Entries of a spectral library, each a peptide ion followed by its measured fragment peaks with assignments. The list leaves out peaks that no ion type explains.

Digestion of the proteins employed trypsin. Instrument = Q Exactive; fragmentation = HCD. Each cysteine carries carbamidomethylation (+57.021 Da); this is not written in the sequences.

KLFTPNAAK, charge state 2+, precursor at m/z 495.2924
120.081 7 imm(F)
129.102 100 y1-H2O
130.087 14 y1-NH3
147.113 15 y1
212.103 11 int. PN
218.150 7 y2
224.176 6 b2-H2O
225.160 5 b2-NH3
242.186 5 b2
283.140 19 int. PNA
289.188 7 y3
354.178 12 int. PNAA
384.189 4 int. TPNA
472.290 3 b4-H2O
483.255 5 y5-NH3
500.283 50 y5
601.330 13 y6
701.396 5 b6
730.389 6 y7-H2O
748.400 26 y7
861.484 16 y8
Estimated confidence: confident, 99%

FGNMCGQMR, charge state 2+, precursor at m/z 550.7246
120.081 100 imm(F)
158.092 4 y1-NH3
172.072 6 int. GN
175.119 15 y1
177.102 9 a2
205.097 14 b2
289.133 3 y2-NH3
306.161 6 y2
319.140 20 b3
474.214 3 y4-NH3
491.240 25 y4
634.247 6 y5-NH3
651.270 38 y5
782.310 16 y6
879.330 3 y7-NH3
896.355 8 y7
936.348 12 y8-NH3
953.375 19 y8
Estimated confidence: confident, 99%